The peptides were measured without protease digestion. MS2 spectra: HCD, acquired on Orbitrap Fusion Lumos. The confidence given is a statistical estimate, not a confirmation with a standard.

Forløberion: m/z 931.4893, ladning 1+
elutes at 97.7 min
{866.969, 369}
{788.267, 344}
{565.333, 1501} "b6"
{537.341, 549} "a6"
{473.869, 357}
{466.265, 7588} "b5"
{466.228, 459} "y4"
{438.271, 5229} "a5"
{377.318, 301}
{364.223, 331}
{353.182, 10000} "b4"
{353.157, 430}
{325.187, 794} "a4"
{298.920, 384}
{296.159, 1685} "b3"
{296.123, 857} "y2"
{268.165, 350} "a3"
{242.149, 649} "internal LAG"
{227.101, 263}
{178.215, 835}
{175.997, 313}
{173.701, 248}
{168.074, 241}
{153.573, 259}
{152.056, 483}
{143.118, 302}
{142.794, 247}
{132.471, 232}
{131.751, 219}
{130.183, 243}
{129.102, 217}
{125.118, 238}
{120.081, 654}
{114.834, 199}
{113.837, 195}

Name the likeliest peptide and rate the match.
#1 [Gln->pyro-Glu]-QLAGLVANY, probability 99%

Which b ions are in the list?
b3, b4, b5 and b6.

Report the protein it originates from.
Alpha-N-acetylglucosaminidase (NAGLU, P54802), residues 662 to 670.